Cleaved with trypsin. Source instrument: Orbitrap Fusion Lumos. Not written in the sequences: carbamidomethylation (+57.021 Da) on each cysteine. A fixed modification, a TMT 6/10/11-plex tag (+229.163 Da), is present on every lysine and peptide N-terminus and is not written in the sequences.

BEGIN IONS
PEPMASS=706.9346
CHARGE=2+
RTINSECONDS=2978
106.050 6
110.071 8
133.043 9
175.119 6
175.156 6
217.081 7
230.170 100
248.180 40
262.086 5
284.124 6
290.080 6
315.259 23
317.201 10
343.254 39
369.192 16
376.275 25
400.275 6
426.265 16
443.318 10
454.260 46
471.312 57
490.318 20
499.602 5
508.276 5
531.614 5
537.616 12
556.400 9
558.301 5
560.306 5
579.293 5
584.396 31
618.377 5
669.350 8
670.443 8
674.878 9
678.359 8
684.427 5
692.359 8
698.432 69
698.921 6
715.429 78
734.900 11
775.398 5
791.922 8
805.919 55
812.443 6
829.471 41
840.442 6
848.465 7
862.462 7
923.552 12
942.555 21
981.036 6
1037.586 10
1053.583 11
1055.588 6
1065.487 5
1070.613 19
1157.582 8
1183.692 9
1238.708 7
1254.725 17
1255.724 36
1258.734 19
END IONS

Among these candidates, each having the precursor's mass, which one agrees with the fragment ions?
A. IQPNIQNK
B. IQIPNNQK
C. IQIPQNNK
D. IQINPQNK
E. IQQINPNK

Chosen: D (IQINPQNK).

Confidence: 0.99
Ion assignments: [(230.17, "whole tag"), (315.26, "a1"), (343.25, "b1"), (376.28, "y1"), (443.32, "a2"), (471.31, "b2"), (490.32, "y2"), (556.40, "a3"), (584.40, "b3"), (618.38, "y3"), (670.44, "a4"), (698.43, "b4"), (715.43, "y4"), (812.44, "y5-17"), (829.47, "y5"), (923.55, "b6"), (942.56, "y6"), (1037.59, "b7"), (1053.58, "y7-17"), (1070.61, "y7")]